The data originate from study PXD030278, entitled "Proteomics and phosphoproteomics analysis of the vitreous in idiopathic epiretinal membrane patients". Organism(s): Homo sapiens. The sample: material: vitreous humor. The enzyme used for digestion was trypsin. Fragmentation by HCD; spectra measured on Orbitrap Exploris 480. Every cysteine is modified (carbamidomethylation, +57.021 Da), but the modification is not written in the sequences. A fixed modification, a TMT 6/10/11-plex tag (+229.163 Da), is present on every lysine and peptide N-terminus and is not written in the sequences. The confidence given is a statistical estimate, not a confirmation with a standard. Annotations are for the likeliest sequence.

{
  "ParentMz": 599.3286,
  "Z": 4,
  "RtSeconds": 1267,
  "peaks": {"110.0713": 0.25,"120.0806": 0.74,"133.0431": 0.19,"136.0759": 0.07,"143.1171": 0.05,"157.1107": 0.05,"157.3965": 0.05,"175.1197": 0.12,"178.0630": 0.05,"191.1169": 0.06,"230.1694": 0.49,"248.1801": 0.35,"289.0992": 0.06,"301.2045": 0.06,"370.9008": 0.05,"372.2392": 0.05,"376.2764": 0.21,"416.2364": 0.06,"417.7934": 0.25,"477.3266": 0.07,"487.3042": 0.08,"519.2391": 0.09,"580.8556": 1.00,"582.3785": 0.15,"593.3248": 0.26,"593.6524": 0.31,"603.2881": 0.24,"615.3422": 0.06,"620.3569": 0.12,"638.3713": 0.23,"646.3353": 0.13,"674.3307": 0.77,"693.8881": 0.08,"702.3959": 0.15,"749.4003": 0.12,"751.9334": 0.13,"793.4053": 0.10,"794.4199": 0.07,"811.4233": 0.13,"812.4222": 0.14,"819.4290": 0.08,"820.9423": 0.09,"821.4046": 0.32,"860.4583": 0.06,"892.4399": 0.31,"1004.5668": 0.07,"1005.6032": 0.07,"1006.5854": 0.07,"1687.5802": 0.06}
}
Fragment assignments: 376.2764 -> y(1), 477.3266 -> y(2), 417.7934 -> y(3) 2+, 580.8556 -> y(6) 2+, 638.3713 -> y(7) 2+, 702.3959 -> y(8) 2+, 751.9334 -> y(9) 2+, 603.2881 -> b(5), 674.3307 -> b(6), 821.4046 -> b(7), 892.4399 -> b(8), 693.8881 -> y(8)-NH3 2+, 646.3353 -> a(6), 793.4053 -> a(7), 120.0806 -> Imm-F, 230.1694 -> cleaved tag
Proposed peptide: GDSGGAFAVQDPNDKTK, probability 99%
Chemical formula: C95[13C]12H171N24[15N]3O34 | Calculated monoisotopic mass: 2393.2795 Da | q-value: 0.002 | Protein match: Complement C1s subcomponent (C1S, P09871) | Location: 630-646